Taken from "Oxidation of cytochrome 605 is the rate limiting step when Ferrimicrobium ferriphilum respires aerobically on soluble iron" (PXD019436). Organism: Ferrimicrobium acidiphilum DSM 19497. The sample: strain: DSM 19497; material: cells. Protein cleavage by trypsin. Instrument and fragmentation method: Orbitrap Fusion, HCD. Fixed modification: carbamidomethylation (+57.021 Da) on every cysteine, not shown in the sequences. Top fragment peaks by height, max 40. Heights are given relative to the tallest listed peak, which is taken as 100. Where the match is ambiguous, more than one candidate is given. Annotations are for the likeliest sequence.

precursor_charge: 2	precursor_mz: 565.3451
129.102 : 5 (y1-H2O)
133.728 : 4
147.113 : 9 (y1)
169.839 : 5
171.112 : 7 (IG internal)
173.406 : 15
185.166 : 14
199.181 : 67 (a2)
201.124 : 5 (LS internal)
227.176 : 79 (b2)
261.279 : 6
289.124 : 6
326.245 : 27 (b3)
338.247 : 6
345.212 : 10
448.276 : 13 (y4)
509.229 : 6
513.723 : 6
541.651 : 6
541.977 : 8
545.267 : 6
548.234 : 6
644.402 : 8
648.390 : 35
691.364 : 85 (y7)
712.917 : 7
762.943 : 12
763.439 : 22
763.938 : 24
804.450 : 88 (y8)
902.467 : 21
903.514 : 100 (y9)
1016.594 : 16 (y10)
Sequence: ILVIGADTLSK (confident, 99%)
Elemental formula: C51H92N12O16
Calculated mass: 1128.6754 Da
Share of listed intensity explained: 68%
Bond coverage: 6 of 10
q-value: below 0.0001
Protein match: Beta-ketoacyl-[acyl-carrier-protein] synthase III (fabH, A0A0D8FRN1)
Residues: 129-139
Organism: Ferrimicrobium acidiphilum